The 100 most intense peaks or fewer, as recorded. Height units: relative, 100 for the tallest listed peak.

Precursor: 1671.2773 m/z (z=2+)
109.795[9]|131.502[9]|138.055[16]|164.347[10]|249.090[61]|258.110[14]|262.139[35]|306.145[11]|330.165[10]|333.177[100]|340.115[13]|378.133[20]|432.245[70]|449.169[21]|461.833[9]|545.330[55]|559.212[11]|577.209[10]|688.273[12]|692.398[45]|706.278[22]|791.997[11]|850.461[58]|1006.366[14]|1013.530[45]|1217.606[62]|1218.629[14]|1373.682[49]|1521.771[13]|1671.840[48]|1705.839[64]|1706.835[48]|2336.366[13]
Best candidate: M(ox)TEAQEDGQSTSELIGQFGVGFYSAFLVADK
How sure: 90%
Elemental formula: C147H221N35O52S
Theoretical neutral mass: 3340.5446 Da
Precursor error: -1.3 ppm
Matched intensity: 77%
Bond coverage: 14 of 30
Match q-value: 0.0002
From protein: Endoplasmin (HSP90B1, P14625)
Position in protein: 178-208
Protein's organism: Homo sapiens
Order not shown by the fragments: M1-T2, Q5-E6, D7-Q9, S10-I15, G16-V20, G21-F22, S24-A25, D30-K31
Identified fragments: 333.18 = y(3), 432.25 = y(4), 1705.84 = y(16), 1217.61 = y(11), 249.09 = b(2), 850.46 = y(8), 545.33 = y(5), 1706.84 = y(16) iso1, 1013.53 = y(9), 692.40 = y(6), 262.14 = y(2), 706.28 = b(6), 449.17 = b(4), 378.13 = b(3), 1006.37 = b(9), 258.11 = internal QE, 559.21 = b(5)-H2O, 306.15 = internal SAF, 330.17 = internal SEL

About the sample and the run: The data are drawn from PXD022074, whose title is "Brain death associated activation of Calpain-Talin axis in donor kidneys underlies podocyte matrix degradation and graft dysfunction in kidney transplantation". Organism of origin: Homo sapiens. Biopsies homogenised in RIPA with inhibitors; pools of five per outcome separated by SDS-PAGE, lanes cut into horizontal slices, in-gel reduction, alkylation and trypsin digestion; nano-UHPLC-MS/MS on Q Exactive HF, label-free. Cleaved with trypsin. Mass spectrometer used: Q Exactive HF.